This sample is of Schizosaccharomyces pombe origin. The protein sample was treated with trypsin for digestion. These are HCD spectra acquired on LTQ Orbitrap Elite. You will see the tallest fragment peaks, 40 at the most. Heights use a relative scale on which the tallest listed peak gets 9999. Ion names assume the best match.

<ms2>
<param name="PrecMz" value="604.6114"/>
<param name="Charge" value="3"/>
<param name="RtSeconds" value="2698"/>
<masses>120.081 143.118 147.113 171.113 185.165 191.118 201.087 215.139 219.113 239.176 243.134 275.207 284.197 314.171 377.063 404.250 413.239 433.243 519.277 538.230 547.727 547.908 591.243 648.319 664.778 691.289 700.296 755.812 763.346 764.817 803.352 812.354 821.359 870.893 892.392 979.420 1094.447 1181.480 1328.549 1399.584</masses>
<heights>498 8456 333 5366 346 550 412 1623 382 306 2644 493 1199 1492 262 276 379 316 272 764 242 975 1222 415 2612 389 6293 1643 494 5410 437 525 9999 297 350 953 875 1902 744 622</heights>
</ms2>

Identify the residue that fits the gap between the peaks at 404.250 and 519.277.
Gap 115.027: aspartate (D), residue mass 115.027.

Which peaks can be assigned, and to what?
y1 +K = 147.113; y2 +K = 275.207; y3 +E = 404.250; y4 +D = 519.277; y5 +E = 648.319; y6 +D = 763.346; y7 +E = 892.392; y8 +S = 979.420; y9 +D = 1094.447; y9^2 = 547.727; y10 +S = 1181.480; y10^2 = 591.243; y11 +F = 1328.549; y11^2 = 664.778; y12 +A = 1399.584; y12^2 = 700.296; y13^2 +E = 764.817; y14^2 +L = 821.359; y14^3 = 547.908; y15^2 +V = 870.893; b2 +AV = 171.113; b3 +L = 284.197; b4 +E = 413.239; y12-18^2 = 691.289; y13-18^2 = 755.812; y14-18^2 = 812.354; a2 = 143.118; int AF-28 = 191.118; int EA = 201.087; int LE-28 = 215.139; int AF = 219.113; int LE = 243.134; int LEA = 314.171; F immonium = 120.081

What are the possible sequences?
1. AVLEAFSDSEDEDEKK (almost certain)